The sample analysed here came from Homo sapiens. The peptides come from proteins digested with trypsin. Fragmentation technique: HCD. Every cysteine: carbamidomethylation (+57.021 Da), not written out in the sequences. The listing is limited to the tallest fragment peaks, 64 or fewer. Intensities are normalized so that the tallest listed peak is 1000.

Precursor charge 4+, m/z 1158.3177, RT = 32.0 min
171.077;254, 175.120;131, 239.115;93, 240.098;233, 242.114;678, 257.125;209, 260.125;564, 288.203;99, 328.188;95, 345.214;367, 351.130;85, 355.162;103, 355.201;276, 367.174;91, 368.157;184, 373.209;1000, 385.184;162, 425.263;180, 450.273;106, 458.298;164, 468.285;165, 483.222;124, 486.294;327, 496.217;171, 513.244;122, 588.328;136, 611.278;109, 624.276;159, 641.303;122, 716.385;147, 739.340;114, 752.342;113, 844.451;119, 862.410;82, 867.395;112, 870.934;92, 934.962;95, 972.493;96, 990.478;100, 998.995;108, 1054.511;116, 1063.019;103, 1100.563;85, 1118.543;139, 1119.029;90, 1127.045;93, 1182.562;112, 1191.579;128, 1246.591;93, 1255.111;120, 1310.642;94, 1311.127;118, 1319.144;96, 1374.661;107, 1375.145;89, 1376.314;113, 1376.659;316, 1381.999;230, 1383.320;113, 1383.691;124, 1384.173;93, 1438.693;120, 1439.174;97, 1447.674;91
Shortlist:
1. STAILPEQQQQQQQQQQQQQQQQQQQQQQQQQQYHIR picked at isotope +1 - fairly high
Monoisotopic mass: 4628.2213 Da; Matched intensity: 71%; Bonds covered: 18 of 36; Protein: Mediator of RNA polymerase II transcription subunit 12 (MED12, Q93074); Protein positions: 2044-2080; Taxon: Homo sapiens; Neutral mass: 4629.242 Da (M+1 peak); Order not shown by the fragments: S1-A3, P6-Q17
Matched peaks:
| m/z | ion |
|---|---|
| 175.120 | y1 |
| 288.203 | y2 |
| 425.263 | y3 |
| 588.328 | y4 |
| 716.385 | y5 |
| 844.451 | y6 |
| 972.493 | y7 |
| 1100.563 | y8 |
| 870.934 | y13 2+ |
| 934.962 | y14 2+ |
| 998.995 | y15 2+ |
| 1063.019 | y16 2+ |
| 1127.045 | y17 2+ |
| 1255.111 | y19 2+ |
| 1319.144 | y20 2+ |
| 1381.999 | y32 3+ |
| 260.125 | b3 |
| 373.209 | b4 |
| 486.294 | b5 |
| 862.410 | y13-NH3 2+ |
| 990.478 | y15-NH3 2+ |
| 1054.511 | y16-NH3 2+ |
| 1118.543 | y17-NH3 2+ |
| 1182.562 | y18-NH3 2+ |
| 1246.591 | y19-NH3 2+ |
| 1374.661 | y21-NH3 2+ |
| 1438.693 | y22-NH3 2+ |
| 171.077 | b2-H2O |
| 242.114 | b3-H2O |
| 355.201 | b4-H2O |
| 468.285 | b5-H2O |
| 345.214 | a4 |
| 458.298 | a5 |
| 257.125 | int QQ |
| 355.162 | int PEQ |
| 385.184 | int QQQ |
| 483.222 | int PEQQ |
| 513.244 | int QQQQ |
| 611.278 | int PEQQQ |
| 739.340 | int PEQQQQ |